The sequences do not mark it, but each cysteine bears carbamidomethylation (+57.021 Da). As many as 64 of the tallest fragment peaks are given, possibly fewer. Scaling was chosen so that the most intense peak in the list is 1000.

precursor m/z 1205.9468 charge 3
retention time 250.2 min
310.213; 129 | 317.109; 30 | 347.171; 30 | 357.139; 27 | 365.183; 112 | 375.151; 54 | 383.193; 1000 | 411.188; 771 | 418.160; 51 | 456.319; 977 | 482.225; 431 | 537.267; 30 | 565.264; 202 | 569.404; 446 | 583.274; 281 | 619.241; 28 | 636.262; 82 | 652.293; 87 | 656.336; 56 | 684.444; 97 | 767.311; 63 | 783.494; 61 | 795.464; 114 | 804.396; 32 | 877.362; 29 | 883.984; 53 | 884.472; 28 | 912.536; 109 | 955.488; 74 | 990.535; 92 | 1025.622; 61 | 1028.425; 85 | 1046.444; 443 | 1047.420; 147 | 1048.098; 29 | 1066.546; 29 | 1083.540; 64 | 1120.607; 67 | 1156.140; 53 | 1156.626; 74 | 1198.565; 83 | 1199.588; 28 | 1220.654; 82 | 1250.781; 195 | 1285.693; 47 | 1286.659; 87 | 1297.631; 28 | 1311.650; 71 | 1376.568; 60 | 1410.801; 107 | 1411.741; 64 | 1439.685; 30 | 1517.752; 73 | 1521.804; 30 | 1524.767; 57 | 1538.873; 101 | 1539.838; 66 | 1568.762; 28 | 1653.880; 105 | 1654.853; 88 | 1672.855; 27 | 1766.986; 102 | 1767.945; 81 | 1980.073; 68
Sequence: [Gln->pyro-Glu]-QEGIATSDNFMQAFLNVLDQCPKLEVDIPLVK (99%)
Modified residues: cyclisation to pyroglutamate on the N-terminus
Bonds covered: 17 of 31
From protein: Eukaryotic translation initiation factor 4 gamma 2 (EIF4G2, P78344)
Taxon: Homo sapiens
Observed mass: 3614.819 Da
Residues the ladder does not order: Q1-I4, S7-F10, M11-Q12, F14-L15, N16-V17, P22-K23, V26-D27, P29-K32
Fragment ions:
mz,ion
383.193,a4
456.319,y4
411.188,b4
569.404,y5
1046.444,b10
482.225,b5
583.274,b6
565.264,b6-18
1250.781,y11
310.213,internal PLV
912.536,y8
1410.801,y12
1653.880,y14
1766.986,y15
1538.873,y13
990.535,y17^2+
652.293,b7-18
1028.425,b10-18
1980.073,y17
1120.607,y19^2+
767.311,b8-18
1025.622,y9
783.494,y7
1376.568,b13
375.151,internal ATSD
883.984,y15^2+
1156.140,y20^2+
418.160,internal TSDN
1285.693,y22^2+
317.109,internal SDN
347.171,internal QAF

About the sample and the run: Species: Homo sapiens. Sample conditions: material: cell line; strain: OVCAR5. For digestion, trypsin was used. Note that fragmentation was by HCD.